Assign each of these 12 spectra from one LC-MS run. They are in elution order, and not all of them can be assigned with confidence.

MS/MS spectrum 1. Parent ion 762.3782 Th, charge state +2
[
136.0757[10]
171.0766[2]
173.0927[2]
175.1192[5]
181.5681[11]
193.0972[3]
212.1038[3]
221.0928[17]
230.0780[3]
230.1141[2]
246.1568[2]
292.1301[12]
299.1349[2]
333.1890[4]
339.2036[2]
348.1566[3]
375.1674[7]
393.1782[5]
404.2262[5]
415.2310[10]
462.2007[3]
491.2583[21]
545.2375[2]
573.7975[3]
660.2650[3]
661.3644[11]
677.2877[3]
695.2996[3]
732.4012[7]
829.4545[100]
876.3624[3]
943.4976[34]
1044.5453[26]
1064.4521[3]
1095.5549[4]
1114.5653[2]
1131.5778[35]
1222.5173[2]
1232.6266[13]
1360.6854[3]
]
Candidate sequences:
1. YGATSTNPAK(ac)SASAR - 0.99
Fragment ions:
- 829.4545: y8
- 1131.5778: y11
- 943.4976: y9
- 1044.5453: y10
- 491.2583: y5
- 221.0928: b2
- 1232.6266: y12
- 292.1301: b3
- 661.3644: y6
- 136.0757: imm Y
- 415.2310: y8^2
- 732.4012: y7
- 375.1674: b4-H2O
- 393.1782: b4
- 175.1192: y1
- 404.2262: y4
- 333.1890: y3
- 212.1038: internal-NP
- 462.2007: b5-H2O
- 695.2996: b7
- 193.0972: a2
- 677.2877: b7-H2O
- 1360.6854: y14
- 339.2036: internal-PAK(ac)
- 230.1141: internal-GAT
- 246.1568: y2
- 173.0927: internal-AT

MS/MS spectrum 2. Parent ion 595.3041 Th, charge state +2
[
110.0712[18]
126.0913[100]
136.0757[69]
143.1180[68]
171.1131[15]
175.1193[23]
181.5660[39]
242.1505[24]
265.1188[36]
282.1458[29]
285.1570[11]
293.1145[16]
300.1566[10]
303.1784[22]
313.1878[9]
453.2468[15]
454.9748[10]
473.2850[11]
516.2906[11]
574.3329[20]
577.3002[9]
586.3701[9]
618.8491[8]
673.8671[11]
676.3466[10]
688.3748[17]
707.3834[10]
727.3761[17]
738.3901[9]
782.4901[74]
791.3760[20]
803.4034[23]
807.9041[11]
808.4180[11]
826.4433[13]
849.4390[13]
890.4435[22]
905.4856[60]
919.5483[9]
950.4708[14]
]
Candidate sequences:
1. EK(ac)VDSM(ox)GPIR - 0.90
Fragment ions:
- 126.0913: imm K(ac)-NH3
- 143.1180: imm K(ac)
- 282.1458: b2-H2O
- 175.1193: y1
- 890.4435: y8
- 791.3760: y7
- 727.3761: y7-CH4SO
- 826.4433: y8-CH4SO
- 676.3466: y6
- 300.1566: b2

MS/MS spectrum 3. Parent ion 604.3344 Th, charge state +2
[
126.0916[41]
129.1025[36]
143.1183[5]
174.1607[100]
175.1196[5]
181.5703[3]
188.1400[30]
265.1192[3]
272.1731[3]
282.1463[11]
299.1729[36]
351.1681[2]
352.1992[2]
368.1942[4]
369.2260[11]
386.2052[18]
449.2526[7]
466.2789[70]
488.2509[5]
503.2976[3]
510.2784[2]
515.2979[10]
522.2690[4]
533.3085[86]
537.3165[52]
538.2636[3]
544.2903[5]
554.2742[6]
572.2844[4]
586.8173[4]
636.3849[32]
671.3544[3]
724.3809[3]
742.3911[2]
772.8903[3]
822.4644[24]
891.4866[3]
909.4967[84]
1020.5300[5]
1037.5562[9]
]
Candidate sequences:
1. K(ac)QSWVAPPPR - 0.99
Fragment ions:
- 909.4967: y8
- 466.2789: y4
- 537.3165: y5
- 126.0916: imm K(ac)-NH3
- 299.1729: b2
- 636.3849: y6
- 822.4644: y7
- 386.2052: b3
- 369.2260: y3
- 282.1463: b2-NH3
- 1037.5562: y9
- 449.2526: y4-NH3
- 554.2742: b4-H2O
- 143.1183: a1
- 1020.5300: y9-NH3
- 175.1196: y1
- 544.2903: a4
- 572.2844: b4
- 368.1942: b3-H2O
- 272.1731: y2
- 891.4866: y8-H2O
- 724.3809: b6-H2O
- 671.3544: b5
- 352.1992: y3-NH3
- 510.2784: y9-H2O^2
- 742.3911: b6

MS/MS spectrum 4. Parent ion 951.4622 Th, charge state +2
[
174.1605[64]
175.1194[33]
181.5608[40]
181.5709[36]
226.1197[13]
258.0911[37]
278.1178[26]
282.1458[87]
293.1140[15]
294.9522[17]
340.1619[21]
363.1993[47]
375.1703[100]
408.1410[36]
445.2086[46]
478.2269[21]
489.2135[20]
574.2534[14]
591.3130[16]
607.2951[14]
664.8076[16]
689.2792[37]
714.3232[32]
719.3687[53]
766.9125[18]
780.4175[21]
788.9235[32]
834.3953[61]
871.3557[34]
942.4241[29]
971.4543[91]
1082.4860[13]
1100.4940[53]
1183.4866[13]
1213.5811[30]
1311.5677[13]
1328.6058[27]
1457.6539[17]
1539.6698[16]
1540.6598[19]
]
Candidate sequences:
1. LLK(ac)SSASPTC(cam)TPQNPC(cam)V - 0.80
2. none of these - 0.20
Fragment ions:
- 375.1703: y3
- 714.3232: y6
- 278.1178: y2
- 489.2135: y4

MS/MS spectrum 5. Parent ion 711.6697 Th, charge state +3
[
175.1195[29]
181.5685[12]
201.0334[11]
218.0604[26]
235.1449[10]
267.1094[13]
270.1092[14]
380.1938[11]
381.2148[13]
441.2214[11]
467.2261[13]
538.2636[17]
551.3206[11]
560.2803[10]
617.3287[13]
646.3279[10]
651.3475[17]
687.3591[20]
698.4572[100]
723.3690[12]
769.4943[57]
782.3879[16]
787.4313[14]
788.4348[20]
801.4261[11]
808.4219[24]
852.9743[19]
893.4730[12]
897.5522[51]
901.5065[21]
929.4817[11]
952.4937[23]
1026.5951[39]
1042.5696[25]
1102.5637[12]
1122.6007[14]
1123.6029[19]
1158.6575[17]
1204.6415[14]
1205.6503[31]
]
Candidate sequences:
1. GPDWSGNAVM(ox)NSTIFVHER - 0.90
Fragment ions:
- 175.1195: y1
- 687.3591: y5
- 270.1092: b3
- 1102.5637: y9
- 441.2214: y3

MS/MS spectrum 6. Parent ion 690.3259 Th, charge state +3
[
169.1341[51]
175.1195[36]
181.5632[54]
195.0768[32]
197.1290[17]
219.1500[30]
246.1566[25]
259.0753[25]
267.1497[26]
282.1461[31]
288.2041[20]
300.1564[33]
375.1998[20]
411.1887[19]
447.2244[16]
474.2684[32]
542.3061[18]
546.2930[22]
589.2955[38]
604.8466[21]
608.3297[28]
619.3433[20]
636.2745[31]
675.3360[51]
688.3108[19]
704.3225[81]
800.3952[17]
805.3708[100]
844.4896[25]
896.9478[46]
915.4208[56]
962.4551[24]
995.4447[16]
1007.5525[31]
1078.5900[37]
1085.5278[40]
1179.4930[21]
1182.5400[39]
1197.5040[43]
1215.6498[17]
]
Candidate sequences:
1. EM(ox)GEEVYHAYTEVK(ac)AVR - 0.90
Fragment ions:
- 896.9478: y15^2
- 1078.5900: y9
- 175.1195: y1
- 1007.5525: y8
- 608.3297: y10^2
- 259.0753: b2-H2O
- 844.4896: y7
- 1215.6498: y10

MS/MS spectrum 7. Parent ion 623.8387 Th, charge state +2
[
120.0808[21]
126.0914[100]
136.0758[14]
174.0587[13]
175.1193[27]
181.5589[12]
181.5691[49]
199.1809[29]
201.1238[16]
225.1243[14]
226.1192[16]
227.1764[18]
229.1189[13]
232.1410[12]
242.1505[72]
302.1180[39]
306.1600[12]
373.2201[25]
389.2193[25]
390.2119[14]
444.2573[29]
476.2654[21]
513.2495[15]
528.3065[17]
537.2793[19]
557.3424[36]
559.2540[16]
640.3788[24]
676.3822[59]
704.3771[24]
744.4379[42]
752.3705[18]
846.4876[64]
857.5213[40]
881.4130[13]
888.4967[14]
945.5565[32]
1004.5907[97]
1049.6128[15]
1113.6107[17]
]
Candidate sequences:
1. (ac)-MVQSAVLGFPR - 0.80
2. (ac)-MQVSAVLGFPR - 0.15
Two adjacent residues could be the other way round.
Fragment ions for the leading candidate:
- 846.4876: y8
- 175.1193: y1
- 476.2654: y4
- 120.0808: imm F
- 528.3065: y10-H2O^2
- 559.2540: b5
- 174.0587: b1

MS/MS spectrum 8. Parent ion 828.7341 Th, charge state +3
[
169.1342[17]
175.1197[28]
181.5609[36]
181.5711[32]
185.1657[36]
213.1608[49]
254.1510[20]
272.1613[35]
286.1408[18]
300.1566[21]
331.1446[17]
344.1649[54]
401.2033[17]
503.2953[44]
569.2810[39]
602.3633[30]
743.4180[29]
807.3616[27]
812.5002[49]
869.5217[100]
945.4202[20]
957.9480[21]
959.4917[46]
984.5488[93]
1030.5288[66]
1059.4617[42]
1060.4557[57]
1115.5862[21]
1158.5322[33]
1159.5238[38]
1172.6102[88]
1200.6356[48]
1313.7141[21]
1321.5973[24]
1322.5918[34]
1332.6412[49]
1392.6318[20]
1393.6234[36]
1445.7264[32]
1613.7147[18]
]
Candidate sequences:
1. DAITK(ac)TSLGYAYVNFNDHEAGR - 0.90
Fragment ions:
- 1059.4617: y9
- 569.2810: y5
- 272.1613: a3
- 1322.5918: y11 iso1
- 1158.5322: y10
- 175.1197: y1
- 1321.5973: y11
- 300.1566: b3
- 945.4202: y8
- 1392.6318: y12
- 401.2033: b4

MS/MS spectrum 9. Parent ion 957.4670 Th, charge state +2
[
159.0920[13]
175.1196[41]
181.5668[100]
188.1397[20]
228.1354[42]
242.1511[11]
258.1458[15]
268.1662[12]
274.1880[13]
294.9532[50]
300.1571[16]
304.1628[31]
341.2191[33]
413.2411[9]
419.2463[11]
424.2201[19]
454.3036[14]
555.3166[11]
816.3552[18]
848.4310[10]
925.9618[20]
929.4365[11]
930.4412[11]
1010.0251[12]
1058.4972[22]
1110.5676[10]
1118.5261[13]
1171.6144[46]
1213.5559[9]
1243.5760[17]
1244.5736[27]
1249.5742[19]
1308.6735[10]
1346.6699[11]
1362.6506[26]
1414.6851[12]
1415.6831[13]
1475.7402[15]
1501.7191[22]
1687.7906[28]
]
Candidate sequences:
1. VQWSK(ac)WQIYFSDER - 0.85
2. none of these - 0.15
Fragment ions:
- 228.1354: b2
- 175.1196: y1
- 304.1628: y2
- 816.3552: y6
- 1243.5760: y9
- 159.0920: imm W
- 930.4412: y7 iso1
- 929.4365: y7

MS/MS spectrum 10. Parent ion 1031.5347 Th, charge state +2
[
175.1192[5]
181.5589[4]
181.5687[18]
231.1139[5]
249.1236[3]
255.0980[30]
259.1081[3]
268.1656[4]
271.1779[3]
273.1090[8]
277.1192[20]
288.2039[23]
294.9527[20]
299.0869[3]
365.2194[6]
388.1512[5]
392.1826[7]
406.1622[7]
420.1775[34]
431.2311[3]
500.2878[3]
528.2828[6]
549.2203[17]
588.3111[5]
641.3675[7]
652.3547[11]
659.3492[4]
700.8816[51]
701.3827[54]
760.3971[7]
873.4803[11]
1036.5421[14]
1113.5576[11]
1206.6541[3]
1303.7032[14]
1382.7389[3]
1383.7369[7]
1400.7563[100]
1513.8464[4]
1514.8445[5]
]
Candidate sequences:
1. (ac)-TEFELPPK(ac)YITAANDLR - 0.99
Fragment ions:
- 1400.7563: y12
- 701.3827: y12^2 iso1
- 700.8816: y12^2
- 420.1775: b3
- 255.0980: b2-H2O
- 288.2039: y2
- 277.1192: internal-EF
- 549.2203: b4
- 1036.5421: y9
- 1303.7032: y11
- 873.4803: y8
- 652.3547: y11^2
- 273.1090: b2
- 760.3971: y7
- 1383.7369: y12-NH3
- 641.3675: internal-PPK(ac)YI
- 392.1826: a3
- 406.1622: internal-EFE
- 365.2194: internal-PPK(ac)
- 528.2828: internal-PPK(ac)Y
- 388.1512: internal-EFE-H2O
- 1514.8445: y13 iso1
- 588.3111: y5
- 175.1192: y1
- 1513.8464: y13
- 268.1656: internal-PK(ac)
- 659.3492: y6
- 259.1081: internal-EF-H2O
- 249.1236: internal-EF-CO
- 1382.7389: y12-H2O
- 271.1779: y2-NH3
- 1206.6541: y10
- 431.2311: internal-PK(ac)Y

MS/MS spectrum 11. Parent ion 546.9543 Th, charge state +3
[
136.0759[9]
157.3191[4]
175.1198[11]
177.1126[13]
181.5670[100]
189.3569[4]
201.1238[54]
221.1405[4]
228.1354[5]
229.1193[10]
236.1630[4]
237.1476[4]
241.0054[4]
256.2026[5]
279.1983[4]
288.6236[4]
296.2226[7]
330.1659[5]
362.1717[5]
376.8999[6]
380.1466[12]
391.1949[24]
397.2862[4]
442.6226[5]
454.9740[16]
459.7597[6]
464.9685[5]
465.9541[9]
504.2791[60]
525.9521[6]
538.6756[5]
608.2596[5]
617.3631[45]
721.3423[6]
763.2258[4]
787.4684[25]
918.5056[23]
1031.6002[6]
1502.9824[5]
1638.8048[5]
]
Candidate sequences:
1. DLTDYLMK(ac)ILSER - 0.99
Fragment ions:
- 504.2791: y4
- 201.1238: a2
- 617.3631: y5
- 787.4684: y6
- 391.1949: y3
- 918.5056: y7
- 380.1466: internal-TDY
- 175.1198: y1
- 229.1193: b2
- 136.0759: imm Y
- 1031.6002: y8
- 459.7597: y7^2
- 721.3423: b6
- 330.1659: b3
- 608.2596: b5

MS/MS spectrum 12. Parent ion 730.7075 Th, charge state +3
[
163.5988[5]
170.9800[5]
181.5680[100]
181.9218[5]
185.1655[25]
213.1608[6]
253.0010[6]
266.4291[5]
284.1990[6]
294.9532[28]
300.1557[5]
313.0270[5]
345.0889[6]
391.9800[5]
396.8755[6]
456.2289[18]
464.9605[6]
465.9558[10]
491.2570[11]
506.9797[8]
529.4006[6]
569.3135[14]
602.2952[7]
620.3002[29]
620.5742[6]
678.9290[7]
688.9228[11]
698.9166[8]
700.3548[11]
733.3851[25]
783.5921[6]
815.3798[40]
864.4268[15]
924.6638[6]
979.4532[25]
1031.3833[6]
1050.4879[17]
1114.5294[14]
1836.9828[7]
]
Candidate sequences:
1. IVPGMK(ac)LMDIADMIENTTR - 0.90
Fragment ions:
- 620.3002: y5
- 979.4532: y8
- 185.1655: a2
- 733.3851: y6
- 456.2289: internal-PGMK(ac)
- 1050.4879: y9
- 864.4268: y7
- 569.3135: internal-PGMK(ac)L
- 700.3548: internal-PGMK(ac)LM
- 491.2570: y4
- 602.2952: y5-H2O
- 213.1608: b2
- 300.1557: internal-DIA

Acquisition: The sample was prepared from Saccharomyces cerevisiae. Sample details: material: cells; medium: medium lacking leucine and uracil. Peptides were generated by digestion with trypsin. Precursors were fragmented using HCD; instrument: Orbitrap Eclipse.